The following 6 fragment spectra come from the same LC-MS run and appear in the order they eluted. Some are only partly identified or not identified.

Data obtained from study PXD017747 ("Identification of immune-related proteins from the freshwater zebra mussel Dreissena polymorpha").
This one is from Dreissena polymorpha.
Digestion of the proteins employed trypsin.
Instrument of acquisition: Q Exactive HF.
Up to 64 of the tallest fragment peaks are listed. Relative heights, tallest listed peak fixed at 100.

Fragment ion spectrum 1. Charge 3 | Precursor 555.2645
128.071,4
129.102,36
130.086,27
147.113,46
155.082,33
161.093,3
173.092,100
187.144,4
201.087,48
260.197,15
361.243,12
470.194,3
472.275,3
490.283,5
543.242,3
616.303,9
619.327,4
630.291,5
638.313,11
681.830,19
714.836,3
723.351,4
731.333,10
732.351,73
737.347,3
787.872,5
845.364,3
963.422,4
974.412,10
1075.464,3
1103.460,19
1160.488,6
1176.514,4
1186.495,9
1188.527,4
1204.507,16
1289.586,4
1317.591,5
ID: no confident match

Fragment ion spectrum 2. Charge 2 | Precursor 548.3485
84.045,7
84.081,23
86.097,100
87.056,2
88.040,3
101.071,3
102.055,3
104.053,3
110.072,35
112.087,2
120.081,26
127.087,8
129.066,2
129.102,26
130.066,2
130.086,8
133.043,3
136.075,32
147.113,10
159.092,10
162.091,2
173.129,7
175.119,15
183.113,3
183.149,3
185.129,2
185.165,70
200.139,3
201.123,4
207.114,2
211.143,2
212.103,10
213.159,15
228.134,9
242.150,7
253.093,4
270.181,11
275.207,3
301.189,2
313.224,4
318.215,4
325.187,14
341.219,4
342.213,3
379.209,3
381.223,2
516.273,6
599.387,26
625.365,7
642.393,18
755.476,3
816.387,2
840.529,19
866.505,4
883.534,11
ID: LVGALPNIK[Carbamyl]K (0.85)
Calculated monoisotopic mass: 1094.6812 Da
Source protein: Glutathione S-transferase (DPMN_004073, A0A9D4MPN1)
Fragment ions: [(147.113, "y_1"), (318.215, "y_2"), (642.393, "y_5"), (755.476, "y_6"), (883.534, "y_8"), (213.159, "b_2"), (270.181, "b_3"), (341.219, "b_4"), (129.102, "y_1-H2O"), (130.086, "y_1-NH3"), (301.189, "y_2-NH3"), (625.365, "y_5-NH3"), (866.505, "y_8-NH3"), (185.165, "a_2"), (313.224, "a_4"), (101.071, "int. GA-CO"), (129.066, "int. GA"), (183.149, "int. LP-CO"), (185.129, "int. AL"), (200.139, "int. NI-CO"), (211.143, "int. LP"), (212.103, "int. PN"), (228.134, "int. NI"), (242.150, "int. GAL"), (325.187, "int. LPN"), (84.081, "imm K-NH3"), (86.097, "imm L/I"), (87.056, "imm N")]

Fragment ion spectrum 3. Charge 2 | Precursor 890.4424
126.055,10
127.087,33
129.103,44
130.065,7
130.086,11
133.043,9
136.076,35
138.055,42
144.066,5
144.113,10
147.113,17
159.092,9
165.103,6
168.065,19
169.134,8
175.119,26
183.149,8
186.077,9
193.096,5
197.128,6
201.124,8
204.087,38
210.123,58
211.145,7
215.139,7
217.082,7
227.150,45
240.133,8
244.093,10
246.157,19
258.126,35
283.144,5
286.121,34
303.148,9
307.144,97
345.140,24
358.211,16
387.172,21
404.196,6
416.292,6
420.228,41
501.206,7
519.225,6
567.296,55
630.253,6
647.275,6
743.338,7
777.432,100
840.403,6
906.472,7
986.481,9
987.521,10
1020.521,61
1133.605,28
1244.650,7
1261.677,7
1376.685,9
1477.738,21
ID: K[Carbamyl]MTDQINEPIFLC[Carbamidomethyl]K (0.85)
Calculated monoisotopic mass: 1778.8695 Da
Source protein: Asparagine--tRNA ligase, cytoplasmic (DPMN_115453, A0A9D4QSH3)
Fragment ions: [(147.113, "y_1"), (307.144, "y_2"), (420.228, "y_3"), (567.296, "y_4"), (777.432, "y_6"), (906.472, "y_7"), (1020.521, "y_8"), (1133.605, "y_9"), (1376.685, "y_11"), (1477.738, "y_12"), (303.148, "b_2"), (404.196, "b_3"), (519.225, "b_4"), (647.275, "b_5"), (129.103, "y_1-H2O"), (130.086, "y_1-NH3"), (286.121, "b_2-NH3"), (387.172, "b_3-NH3"), (630.253, "b_5-NH3"), (743.338, "b_6-NH3"), (144.113, "a_1"), (183.149, "int. PI-CO"), (211.145, "int. PI"), (217.082, "int. TD"), (244.093, "int. DQ"), (345.140, "int. TDQ"), (358.211, "int. PIF"), (133.043, "imm C(cam)")]

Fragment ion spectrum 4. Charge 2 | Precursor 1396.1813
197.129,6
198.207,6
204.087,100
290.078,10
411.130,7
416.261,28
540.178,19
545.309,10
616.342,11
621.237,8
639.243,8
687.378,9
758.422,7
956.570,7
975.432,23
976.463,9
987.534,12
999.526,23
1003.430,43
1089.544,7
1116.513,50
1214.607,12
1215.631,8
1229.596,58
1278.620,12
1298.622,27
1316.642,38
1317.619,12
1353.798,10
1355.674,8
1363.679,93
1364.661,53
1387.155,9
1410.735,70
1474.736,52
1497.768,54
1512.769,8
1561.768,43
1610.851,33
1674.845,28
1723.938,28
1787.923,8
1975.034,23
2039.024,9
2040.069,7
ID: SYC[Carbamidomethyl]EVLGGHLLSPVSQSM[Oxidation]AAAAEGALR isolated at M+1 (0.99)
Calculated monoisotopic mass: 2789.3476 Da
Fragment ions: [(416.261, "y_4"), (545.309, "y_5"), (616.342, "y_6"), (687.378, "y_7"), (758.422, "y_8"), (1278.620, "y_13"), (1474.736, "y_15"), (1561.768, "y_16"), (1674.845, "y_17"), (1787.923, "y_18"), (2039.024, "y_21"), (411.130, "b_3"), (540.178, "b_4"), (639.243, "b_5"), (1003.430, "b_9"), (1116.513, "b_10"), (1229.596, "b_11"), (1316.642, "b_12"), (1512.769, "b_14"), (999.526, "y_11-CH4SO"), (1214.607, "y_13-CH4SO"), (1410.735, "y_15-CH4SO"), (1497.768, "y_16-CH4SO"), (1610.851, "y_17-CH4SO"), (1723.938, "y_18-CH4SO"), (1975.034, "y_21-CH4SO"), (621.237, "b_5-H2O"), (1298.622, "b_12-H2O"), (975.432, "a_9"), (1363.679, "parent-CH4SO 2+"), (1387.155, "parent-NH3 2+"), (197.129, "int. PV"), (290.078, "int. C[Carbamidomethyl]E")]

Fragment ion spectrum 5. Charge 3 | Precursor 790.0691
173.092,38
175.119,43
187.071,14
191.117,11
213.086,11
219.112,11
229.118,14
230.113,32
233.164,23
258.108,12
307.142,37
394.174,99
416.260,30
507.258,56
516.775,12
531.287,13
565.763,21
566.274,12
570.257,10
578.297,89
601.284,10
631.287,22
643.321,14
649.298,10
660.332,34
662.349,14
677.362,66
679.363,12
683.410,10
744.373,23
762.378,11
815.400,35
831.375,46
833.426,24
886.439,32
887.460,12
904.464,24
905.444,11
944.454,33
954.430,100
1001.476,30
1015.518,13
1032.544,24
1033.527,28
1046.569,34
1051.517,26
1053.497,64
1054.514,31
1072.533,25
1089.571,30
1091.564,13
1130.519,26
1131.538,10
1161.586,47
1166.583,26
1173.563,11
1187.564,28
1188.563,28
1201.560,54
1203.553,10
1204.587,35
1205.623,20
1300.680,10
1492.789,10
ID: TAGAGSGFLAAFIDGPSK[Carbamyl]VALSC[Carbamidomethyl]K (0.90)
Calculated monoisotopic mass: 2367.1893 Da
Source protein: Filamin-A (DPMN_032751, A0A9D4RKE0)
Fragment ions: [(307.142, "y_2"), (394.174, "y_3"), (507.258, "y_4"), (578.297, "y_5"), (677.362, "y_6"), (1032.544, "y_9"), (516.775, "y_9 2+"), (1089.571, "y_10"), (1204.587, "y_11"), (173.092, "b_2"), (230.113, "b_3"), (649.298, "b_8"), (762.378, "b_9"), (1051.517, "b_12"), (660.332, "y_6-NH3"), (1015.518, "y_9-NH3"), (1072.533, "y_10-NH3"), (1187.564, "y_11-NH3"), (631.287, "b_8-H2O"), (744.373, "b_9-H2O"), (815.400, "b_10-H2O"), (886.439, "b_11-H2O"), (191.117, "int. AF-CO"), (219.112, "int. AF"), (229.118, "int. ID"), (1188.563, "y_11-NH3 isotope")]

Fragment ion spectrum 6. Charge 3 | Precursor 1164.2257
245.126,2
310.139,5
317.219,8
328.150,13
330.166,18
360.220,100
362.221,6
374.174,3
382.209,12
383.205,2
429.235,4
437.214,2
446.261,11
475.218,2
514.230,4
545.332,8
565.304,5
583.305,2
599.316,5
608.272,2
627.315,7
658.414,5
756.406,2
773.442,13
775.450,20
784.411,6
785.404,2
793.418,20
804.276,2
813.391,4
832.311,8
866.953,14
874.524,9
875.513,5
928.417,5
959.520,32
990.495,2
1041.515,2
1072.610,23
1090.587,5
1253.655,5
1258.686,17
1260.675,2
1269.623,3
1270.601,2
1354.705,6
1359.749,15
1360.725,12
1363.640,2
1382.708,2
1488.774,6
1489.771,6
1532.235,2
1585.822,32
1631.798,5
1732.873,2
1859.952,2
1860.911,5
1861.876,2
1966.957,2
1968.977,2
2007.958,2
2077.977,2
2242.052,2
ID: SELVATFQELMYAFNN[Deamidated]GGYTYTDVPIKFDR (0.75); alternatively SELVATFQELMYAFN[Deamidated]NGGYTYTDVPIKFDR (0.10)
Positional isomers that this scan does not fully resolve.
Source protein: Vitellogenin domain-containing protein (DPMN_192633, A0A9D4BFA6)
Fragment ions (best match): [(437.214, "y_3"), (565.304, "y_4"), (775.450, "y_6"), (874.524, "y_7"), (1090.587, "y_9"), (1253.655, "y_10"), (1354.705, "y_11"), (1631.798, "y_14"), (2007.958, "y_17"), (2242.052, "y_19"), (330.166, "b_3"), (429.235, "b_4"), (1363.640, "y_23-NH3 2+"), (583.305, "b_6-H2O")]